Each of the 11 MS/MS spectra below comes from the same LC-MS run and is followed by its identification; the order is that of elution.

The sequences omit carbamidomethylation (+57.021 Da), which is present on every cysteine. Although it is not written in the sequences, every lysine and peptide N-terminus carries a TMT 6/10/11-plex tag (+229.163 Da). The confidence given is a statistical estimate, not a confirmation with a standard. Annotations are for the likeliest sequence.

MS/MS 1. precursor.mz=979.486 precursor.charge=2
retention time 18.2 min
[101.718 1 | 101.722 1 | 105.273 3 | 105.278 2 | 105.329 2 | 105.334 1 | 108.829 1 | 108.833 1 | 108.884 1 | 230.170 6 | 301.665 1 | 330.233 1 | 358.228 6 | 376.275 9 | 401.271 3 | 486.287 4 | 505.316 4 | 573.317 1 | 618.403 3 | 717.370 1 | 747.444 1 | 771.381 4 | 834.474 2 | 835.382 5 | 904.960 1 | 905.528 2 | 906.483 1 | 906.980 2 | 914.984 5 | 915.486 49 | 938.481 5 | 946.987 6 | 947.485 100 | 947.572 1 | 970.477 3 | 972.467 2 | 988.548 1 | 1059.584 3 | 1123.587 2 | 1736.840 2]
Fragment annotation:
- 230.170: intact tag
- 330.233: a1
- 358.228: b1
- 376.275: y1
- 486.287: b2
- 505.316: y2
- 573.317: b3
- 618.403: y3
- 747.444: y4
- 771.381: b5-CH4SO
- 834.474: y5
- 835.382: b5
- 947.485: p-CH4SO++
- 970.477: p-H2O++
- 988.548: y7-CH4SO
- 1059.584: y8-CH4SO
- 1123.587: y8
Suggested sequence: QQSM[+15.9949]DAM[+15.9949]ASEIEK
Conf.: 0.99
Calculated mass: 1956.9538 Da; Protein: ATP synthase subunit b (atpF, A0A6P1ZK33); Neutral mass: 1956.957 Da

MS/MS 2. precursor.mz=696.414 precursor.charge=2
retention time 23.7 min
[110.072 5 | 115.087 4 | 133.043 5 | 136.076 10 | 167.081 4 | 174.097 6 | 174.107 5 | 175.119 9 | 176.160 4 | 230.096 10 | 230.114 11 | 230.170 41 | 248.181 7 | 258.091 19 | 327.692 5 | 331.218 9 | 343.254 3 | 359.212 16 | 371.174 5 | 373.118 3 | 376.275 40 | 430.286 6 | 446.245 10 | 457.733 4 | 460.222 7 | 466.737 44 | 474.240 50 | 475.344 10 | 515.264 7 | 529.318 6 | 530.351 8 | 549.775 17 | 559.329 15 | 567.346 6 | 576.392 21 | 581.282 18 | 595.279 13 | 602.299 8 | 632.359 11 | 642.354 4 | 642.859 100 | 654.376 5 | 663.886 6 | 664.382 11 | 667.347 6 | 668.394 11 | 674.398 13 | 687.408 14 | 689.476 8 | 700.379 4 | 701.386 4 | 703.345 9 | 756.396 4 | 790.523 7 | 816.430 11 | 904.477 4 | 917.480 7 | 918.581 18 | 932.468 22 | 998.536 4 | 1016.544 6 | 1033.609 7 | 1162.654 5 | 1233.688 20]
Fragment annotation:
- 230.170: intact tag
- 331.218: a1
- 359.212: b1
- 376.275: y1
- 446.245: a2
- 474.240: b2
- 475.344: y2
- 576.392: y3
- 602.299: b3
- 687.408: p-H2O++
- 689.476: y4
- 703.345: b4
- 790.523: y5
- 816.430: b5
- 917.480: b6
- 918.581: y6
- 998.536: b7-H2O
- 1016.544: b7
- 1033.609: y7
Suggested sequence: EDQTITVK
Conf.: 0.99
Calculated mass: 1390.8073 Da; Protein: Flagellar biosynthesis protein FlgA (DQK91_14345, A0A6P1ZDE8); Neutral mass: 1390.813 Da

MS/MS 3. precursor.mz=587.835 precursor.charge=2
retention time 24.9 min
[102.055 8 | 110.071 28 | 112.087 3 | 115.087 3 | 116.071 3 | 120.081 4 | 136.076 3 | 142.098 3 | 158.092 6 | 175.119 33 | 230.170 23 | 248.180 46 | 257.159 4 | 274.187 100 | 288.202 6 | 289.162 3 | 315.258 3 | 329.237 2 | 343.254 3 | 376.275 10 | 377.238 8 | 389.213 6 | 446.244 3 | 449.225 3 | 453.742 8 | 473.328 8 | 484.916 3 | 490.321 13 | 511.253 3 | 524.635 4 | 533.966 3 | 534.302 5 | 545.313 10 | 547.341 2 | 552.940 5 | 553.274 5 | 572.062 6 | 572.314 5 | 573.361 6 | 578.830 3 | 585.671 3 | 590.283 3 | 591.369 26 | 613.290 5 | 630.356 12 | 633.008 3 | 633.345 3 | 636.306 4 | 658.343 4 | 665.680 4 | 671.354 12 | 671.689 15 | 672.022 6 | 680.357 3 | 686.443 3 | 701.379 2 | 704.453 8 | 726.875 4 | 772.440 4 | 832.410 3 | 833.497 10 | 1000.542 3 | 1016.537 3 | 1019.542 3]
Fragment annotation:
- 102.055: immonium E
- 112.087: immonium R-NH3
- 158.092: y1-NH3
- 175.119: y1
- 230.170: intact tag
- 315.258: a1
- 343.254: b1
- 545.313: b3
- 578.830: p-H2O++
- 630.356: y6
- 772.440: b6
- 832.410: y8
- 1000.542: b8
Suggested sequence: ISDGIGVER
Conf.: 0.90
Calculated mass: 1173.6556 Da; Protein: Large ribosomal subunit protein bL19 (rplS, A0A6P1ZKP1); Neutral mass: 1173.655 Da

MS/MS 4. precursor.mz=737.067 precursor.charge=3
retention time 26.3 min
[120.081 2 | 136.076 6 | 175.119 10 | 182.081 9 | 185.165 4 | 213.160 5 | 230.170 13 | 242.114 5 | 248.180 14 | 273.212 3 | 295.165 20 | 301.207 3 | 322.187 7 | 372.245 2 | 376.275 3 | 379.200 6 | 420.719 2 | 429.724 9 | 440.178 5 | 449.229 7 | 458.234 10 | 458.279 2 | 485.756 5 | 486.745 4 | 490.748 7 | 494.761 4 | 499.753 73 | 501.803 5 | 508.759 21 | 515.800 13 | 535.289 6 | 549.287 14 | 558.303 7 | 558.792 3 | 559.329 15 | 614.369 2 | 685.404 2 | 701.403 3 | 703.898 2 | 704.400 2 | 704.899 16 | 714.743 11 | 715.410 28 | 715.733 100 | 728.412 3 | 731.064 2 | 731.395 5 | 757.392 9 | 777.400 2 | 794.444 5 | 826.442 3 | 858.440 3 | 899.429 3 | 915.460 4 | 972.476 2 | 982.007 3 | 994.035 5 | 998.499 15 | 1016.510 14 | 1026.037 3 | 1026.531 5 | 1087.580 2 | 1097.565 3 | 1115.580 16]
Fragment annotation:
- 120.081: immonium F
- 175.119: y1
- 230.170: intact tag
- 273.212: a1
- 301.207: b1
- 372.245: b2
- 515.800: b6++
- 558.303: b4
- 715.733: p-CH4SO+++
- 731.064: p-H2O+++
- 731.395: p-NH3+++
- 777.400: y7
- 794.444: y13-CH4SO++
- 826.442: y13++
Suggested sequence: AAADKDM[+15.9949]ALAAQGFAQR
Conf.: 0.90
Calculated mass: 2208.1727 Da; Protein: Tetratricopeptide repeat protein (DQK91_09365, A0A6P1ZHP8); Neutral mass: 2208.179 Da

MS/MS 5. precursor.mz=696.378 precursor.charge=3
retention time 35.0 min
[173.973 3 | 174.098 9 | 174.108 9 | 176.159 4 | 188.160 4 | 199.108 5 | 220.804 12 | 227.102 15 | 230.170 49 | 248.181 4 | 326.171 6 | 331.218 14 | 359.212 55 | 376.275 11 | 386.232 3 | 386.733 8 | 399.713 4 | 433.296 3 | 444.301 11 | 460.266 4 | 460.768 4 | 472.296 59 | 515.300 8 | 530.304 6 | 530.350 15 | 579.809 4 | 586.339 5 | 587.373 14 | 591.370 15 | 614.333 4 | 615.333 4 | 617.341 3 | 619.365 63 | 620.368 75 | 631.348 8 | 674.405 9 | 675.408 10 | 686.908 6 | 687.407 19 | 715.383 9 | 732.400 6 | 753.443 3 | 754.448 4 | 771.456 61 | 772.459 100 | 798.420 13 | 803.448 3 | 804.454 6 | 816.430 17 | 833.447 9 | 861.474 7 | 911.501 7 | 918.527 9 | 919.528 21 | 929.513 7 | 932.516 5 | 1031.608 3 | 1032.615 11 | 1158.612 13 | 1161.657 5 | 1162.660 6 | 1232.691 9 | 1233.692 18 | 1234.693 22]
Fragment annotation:
- 230.170: intact tag
- 515.300: b3
- 530.304: y6
- 579.809: y12++
- 586.339: b4
- 631.348: y7
- 715.383: b5
- 732.400: y8
- 798.420: b6-H2O
- 816.430: b6
- 833.447: y9
- 911.501: b7-H2O
- 929.513: b7
- 932.516: y10
- 1158.612: y12
Suggested sequence: DVAAETIPEVTTTGGAVAR
Conf.: 0.90
Calculated mass: 2086.1109 Da; Protein: Pirin family protein (E8L03_03570, A0ABX6NBT6); Neutral mass: 2086.112 Da

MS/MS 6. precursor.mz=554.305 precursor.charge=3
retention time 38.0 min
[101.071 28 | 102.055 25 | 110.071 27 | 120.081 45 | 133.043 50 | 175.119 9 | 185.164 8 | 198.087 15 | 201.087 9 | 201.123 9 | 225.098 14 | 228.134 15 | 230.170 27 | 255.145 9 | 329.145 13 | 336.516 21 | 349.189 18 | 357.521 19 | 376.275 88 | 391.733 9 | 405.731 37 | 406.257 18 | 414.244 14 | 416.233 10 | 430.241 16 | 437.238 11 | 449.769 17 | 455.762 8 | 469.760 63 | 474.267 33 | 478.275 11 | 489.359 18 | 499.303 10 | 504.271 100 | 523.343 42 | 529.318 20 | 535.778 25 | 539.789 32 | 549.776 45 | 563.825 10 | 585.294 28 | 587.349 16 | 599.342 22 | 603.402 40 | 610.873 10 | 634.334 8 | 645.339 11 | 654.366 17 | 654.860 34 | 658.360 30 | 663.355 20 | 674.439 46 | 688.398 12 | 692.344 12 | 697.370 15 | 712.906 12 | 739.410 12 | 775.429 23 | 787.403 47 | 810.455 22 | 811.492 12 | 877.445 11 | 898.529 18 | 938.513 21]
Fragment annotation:
- 102.055: immonium E
- 175.119: y1
- 230.170: intact tag
- 255.145: y2-NH3
- 416.233: b2
- 474.267: y4
- 529.318: b3
- 587.349: y5
- 658.360: b4
- 688.398: y6
- 775.429: y7
- 787.403: b5
Suggested sequence: DALEEVSTITTPR
Conf.: 0.90
Calculated mass: 1659.8882 Da; Protein: Alcohol dehydrogenase (DQK91_05645, A0A6P1ZHW3); Neutral mass: 1659.893 Da

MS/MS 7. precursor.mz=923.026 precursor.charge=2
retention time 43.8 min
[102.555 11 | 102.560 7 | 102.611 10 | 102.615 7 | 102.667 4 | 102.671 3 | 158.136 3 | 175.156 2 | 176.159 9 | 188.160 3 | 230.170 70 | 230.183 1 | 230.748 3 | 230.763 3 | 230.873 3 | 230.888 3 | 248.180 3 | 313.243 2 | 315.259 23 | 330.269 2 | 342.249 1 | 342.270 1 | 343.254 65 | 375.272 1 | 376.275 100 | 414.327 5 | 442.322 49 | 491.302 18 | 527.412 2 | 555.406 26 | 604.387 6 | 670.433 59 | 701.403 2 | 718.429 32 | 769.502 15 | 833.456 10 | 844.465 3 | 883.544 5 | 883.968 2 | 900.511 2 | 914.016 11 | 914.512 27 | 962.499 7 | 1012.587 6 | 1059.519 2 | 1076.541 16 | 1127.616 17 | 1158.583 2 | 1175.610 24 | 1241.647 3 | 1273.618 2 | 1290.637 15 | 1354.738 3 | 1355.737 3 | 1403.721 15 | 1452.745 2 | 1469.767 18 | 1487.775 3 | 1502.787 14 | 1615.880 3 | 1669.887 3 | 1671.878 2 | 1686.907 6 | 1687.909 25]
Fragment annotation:
- 230.170: intact tag
- 315.259: a1
- 343.254: b1
- 376.275: y1
- 414.327: a2
- 442.322: b2
- 491.302: y2
- 527.412: a3
- 555.406: b3
- 604.387: y3
- 670.433: b4
- 701.403: y4-NH3
- 718.429: y4
- 769.502: b5
- 833.456: y5
- 883.544: b6
- 914.016: p-H2O++
- 914.512: p-NH3++
- 962.499: y6
- 1012.587: b7
- 1059.519: y7-NH3
- 1076.541: y7
- 1127.616: b8
- 1158.583: y8-NH3
- 1175.610: y8
- 1241.647: b9
- 1273.618: y9-NH3
- 1290.637: y9
- 1354.738: b10
- 1355.737: b10 13C
- 1403.721: y10
- 1452.745: b11-NH3
- 1469.767: b11
- 1502.787: y11
Suggested sequence: IVLDVNEDNLDK
Conf.: 0.99
Calculated mass: 1844.0297 Da; Neutral mass: 1844.037 Da

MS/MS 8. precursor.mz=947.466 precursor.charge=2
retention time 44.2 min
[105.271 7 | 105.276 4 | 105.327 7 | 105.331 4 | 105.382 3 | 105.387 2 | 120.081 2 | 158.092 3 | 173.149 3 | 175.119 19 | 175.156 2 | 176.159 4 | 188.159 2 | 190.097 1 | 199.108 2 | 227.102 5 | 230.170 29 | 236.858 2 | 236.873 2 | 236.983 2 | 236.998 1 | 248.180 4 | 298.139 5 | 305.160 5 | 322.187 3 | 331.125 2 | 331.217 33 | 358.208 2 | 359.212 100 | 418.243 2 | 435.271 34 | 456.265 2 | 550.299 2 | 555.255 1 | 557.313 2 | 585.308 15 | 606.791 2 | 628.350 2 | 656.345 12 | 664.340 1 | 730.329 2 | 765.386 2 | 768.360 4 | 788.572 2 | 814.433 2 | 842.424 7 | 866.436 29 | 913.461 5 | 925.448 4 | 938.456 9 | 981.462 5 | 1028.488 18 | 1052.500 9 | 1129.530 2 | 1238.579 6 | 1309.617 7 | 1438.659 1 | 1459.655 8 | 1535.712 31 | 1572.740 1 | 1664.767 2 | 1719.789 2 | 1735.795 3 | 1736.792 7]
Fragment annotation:
- 120.081: immonium F
- 158.092: y1-NH3
- 175.119: y1
- 199.108: int(PE-CO)
- 227.102: int(PE)
- 230.170: intact tag
- 298.139: int(PEA)
- 305.160: y2-NH3
- 322.187: y2
- 331.125: int(TND)
- 331.217: a1
- 359.212: b1
- 418.243: y3-NH3
- 435.271: y3
- 456.265: b2
- 550.299: y4
- 555.255: int(PEAWA)
- 557.313: a3
- 585.308: b3
- 628.350: a4
- 656.345: b4
- 664.340: y5
- 765.386: y6
- 768.360: y13++
- 814.433: a5
- 842.424: b5
- 866.436: y7
- 913.461: b6
- 938.456: p-H2O++
- 981.462: y8
- 1028.488: b7
- 1052.500: y9
- 1129.530: b8
- 1238.579: y10
- 1309.617: y11
- 1438.659: y12
- 1459.655: b11
- 1535.712: y13
- 1572.740: b12
Suggested sequence: EPEAWADTTNDLFR
Conf.: 0.99
Calculated mass: 1892.9107 Da; Protein: Chemotaxis protein CheA (E8L03_05850, A0ABX6ND03); Neutral mass: 1892.917 Da

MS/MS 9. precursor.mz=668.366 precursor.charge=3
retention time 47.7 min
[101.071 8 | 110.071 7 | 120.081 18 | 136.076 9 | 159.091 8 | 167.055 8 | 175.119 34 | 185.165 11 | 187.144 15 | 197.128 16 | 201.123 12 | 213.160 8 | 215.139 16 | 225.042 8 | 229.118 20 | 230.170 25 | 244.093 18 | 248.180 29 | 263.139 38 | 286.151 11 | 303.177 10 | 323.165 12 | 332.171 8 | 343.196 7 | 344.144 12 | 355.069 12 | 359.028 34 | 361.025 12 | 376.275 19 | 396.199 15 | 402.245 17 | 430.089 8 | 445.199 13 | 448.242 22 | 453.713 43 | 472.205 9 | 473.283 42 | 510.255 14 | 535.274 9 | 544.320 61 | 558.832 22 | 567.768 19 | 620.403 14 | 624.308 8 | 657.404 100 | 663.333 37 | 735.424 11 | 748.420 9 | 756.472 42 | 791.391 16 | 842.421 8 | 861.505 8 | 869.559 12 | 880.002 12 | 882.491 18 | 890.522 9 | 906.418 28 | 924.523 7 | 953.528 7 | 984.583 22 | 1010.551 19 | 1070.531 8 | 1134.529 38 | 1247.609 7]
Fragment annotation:
- 101.071: immonium Q
- 175.119: y1
- 185.165: int(LV-CO)
- 201.123: int(DL-CO)
- 213.160: int(LV)
- 229.118: int(DL)
- 230.170: intact tag
- 244.093: int(QD)
- 286.151: y2-NH3
- 303.177: y2
- 344.144: int(DLD)
- 402.245: y3
- 448.242: b2
- 472.205: int(QDLD)
- 473.283: y4
- 535.274: b3
- 544.320: y5
- 657.404: y6
- 663.333: b4
- 756.472: y7
- 791.391: b5
- 842.421: b6-CH4SO
- 869.559: y8
- 906.418: b6
- 984.583: y9
- 1070.531: b8-CH4SO
- 1134.529: b8
- 1247.609: b9
Suggested sequence: AM[+15.9949]SQQDLDLVIAAVQR
Conf.: 0.99
Calculated mass: 2002.0720 Da; Neutral mass: 2002.076 Da

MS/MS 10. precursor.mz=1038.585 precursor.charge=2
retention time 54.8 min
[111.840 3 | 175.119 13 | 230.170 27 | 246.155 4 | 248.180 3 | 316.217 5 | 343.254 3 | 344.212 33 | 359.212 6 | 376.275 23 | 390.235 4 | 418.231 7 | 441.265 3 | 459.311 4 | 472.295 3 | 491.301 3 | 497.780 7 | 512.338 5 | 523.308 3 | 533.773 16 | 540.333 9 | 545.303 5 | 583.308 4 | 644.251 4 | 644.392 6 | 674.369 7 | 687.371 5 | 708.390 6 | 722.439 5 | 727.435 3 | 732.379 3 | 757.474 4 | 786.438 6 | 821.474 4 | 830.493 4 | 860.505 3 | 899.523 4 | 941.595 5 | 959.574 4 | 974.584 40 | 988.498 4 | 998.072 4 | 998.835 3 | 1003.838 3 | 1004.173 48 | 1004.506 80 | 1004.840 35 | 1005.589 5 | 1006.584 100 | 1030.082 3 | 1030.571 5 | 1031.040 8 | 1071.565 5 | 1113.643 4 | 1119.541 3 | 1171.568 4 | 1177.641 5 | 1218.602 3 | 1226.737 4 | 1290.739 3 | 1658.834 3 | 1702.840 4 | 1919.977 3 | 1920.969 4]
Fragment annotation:
- 230.170: intact tag
- 316.217: a1
- 344.212: b1
- 376.275: y1
- 441.265: b2
- 459.311: y2-CH4SO
- 512.338: a3
- 523.308: y2
- 540.333: b3
- 644.392: y4-CH4SO
- 687.371: b4
- 708.390: y4
- 722.439: b5-CH4SO
- 757.474: y5-CH4SO
- 786.438: b5
- 821.474: y5
- 899.523: b6
- 941.595: y7-CH4SO
- 1005.589: y7
- 1006.584: p-CH4SO++
- 1071.565: b8
- 1113.643: y9-CH4SO
- 1177.641: y9
- 1290.739: y10
Suggested sequence: NPVM[+15.9949]VLGDAILGQM[+15.9949]K
Conf.: 0.99
Calculated mass: 2075.1525 Da; Protein: 3-methyl-2-oxobutanoate dehydrogenase subunit VorB (vorB, A0A6P1ZL90); Neutral mass: 2075.155 Da
Probably co-isolated: LEEMQQMVANAIDK (2+, m/z 1039.56): b2 472.295, y2 491.301, b4 732.379, y6 860.505, y7 959.574, b6 988.498, b7 1119.541, b8 1218.602, b13 1702.840

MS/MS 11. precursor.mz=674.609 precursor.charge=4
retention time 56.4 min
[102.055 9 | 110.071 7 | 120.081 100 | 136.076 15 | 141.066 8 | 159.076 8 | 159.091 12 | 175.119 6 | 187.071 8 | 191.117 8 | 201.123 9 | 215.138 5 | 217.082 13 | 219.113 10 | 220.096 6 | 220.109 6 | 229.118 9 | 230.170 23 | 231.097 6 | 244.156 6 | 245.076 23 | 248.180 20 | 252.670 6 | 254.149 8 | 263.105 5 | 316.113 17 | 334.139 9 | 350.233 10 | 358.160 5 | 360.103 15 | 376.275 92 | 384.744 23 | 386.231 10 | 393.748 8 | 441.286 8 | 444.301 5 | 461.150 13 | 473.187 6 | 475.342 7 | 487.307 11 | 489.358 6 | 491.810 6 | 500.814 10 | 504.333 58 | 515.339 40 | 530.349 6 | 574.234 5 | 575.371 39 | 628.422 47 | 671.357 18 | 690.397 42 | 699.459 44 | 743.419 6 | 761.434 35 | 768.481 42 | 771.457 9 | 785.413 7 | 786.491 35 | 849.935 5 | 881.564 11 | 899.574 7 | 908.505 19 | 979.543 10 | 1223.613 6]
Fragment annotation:
- 102.055: immonium E
- 120.081: immonium F
- 141.066: int(AS-H2O)
- 159.076: int(AS)
- 187.071: int(AD)
- 191.117: int(AF-CO)
- 201.123: int(SL)
- 215.138: int(LT)
- 217.082: int(TD)
- 219.113: int(AF)
- 229.118: int(DI)
- 230.170: intact tag
- 244.156: y2-NH3++
- 245.076: int(DE)
- 252.670: y2++
- 316.113: int(DEA)
- 334.139: int(FAD)
- 358.160: int(EDI)
- 360.103: int(DED)
- 376.275: y1
- 444.301: b2
- 461.150: int(TDED)
- 473.187: int(DEDI)
- 487.307: y2-NH3
- 504.333: y2
- 515.339: b3
- 575.371: y3
- 628.422: b4
- 690.397: y4
- 699.459: b5
- 743.419: y5-H2O
- 761.434: y5
- 768.481: b6-H2O
- 786.491: b6
- 881.564: b7-H2O
- 899.574: b7
- 908.505: y6
- 979.543: y7
- 1223.613: y9
Suggested sequence: TLALASLTDEDIDEAFADAQK
Conf.: 0.99
Calculated mass: 2694.4006 Da; Neutral mass: 2694.407 Da

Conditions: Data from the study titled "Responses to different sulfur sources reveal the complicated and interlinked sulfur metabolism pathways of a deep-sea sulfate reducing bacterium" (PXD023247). The biological material was derived from Oceanidesulfovibrio marinus. The enzyme used for digestion was trypsin. Fragmentation by HCD; spectra measured on Q Exactive Plus.